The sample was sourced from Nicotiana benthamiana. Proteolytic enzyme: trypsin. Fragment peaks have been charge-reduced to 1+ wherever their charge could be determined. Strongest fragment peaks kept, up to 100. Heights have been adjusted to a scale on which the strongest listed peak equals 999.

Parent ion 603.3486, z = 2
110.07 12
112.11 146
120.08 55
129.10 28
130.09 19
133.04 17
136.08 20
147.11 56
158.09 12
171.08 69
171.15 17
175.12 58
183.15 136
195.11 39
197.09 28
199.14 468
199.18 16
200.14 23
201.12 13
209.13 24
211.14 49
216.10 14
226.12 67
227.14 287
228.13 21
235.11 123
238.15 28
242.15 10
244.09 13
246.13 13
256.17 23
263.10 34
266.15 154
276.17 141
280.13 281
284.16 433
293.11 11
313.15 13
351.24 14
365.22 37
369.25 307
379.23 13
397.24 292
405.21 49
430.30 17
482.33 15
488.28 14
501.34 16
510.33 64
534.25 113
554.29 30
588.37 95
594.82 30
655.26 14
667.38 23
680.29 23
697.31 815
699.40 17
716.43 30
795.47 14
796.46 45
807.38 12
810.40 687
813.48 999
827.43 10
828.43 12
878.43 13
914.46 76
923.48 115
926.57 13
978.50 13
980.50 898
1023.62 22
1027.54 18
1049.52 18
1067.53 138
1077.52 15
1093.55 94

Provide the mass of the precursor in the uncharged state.
1204.683 Da, calculated as (m/z − 1.00728) × 2.

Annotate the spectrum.
147.11 y1 +K, 430.30 y4 +GLL, 501.34 y5 +A, 588.37 y6 +S, 716.43 y7 +Q, 813.48 y8 +P, 926.57 y9 +L, 1023.62 y10 +P, 280.13 b3 +(pyro)-QAP, 129.10 y1-H2O, 130.09 y1-NH3, 699.40 y7-NH3, 795.47 y8-H2O, 796.46 y8-NH3, 263.10 b3-NH3, 216.10 int(SAG), 242.15 int(AGL), 313.15 int(PQS), 379.23 int(APLP), 554.29 int(PQSAGL)

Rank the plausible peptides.
#1 (pyro)-QAPLPQSAGLLK, 99%

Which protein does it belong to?
Uncharacterized protein LOC104218542 (LOC104218542, A0A1U7VR03, Nicotiana sylvestris), residues 11 to 22.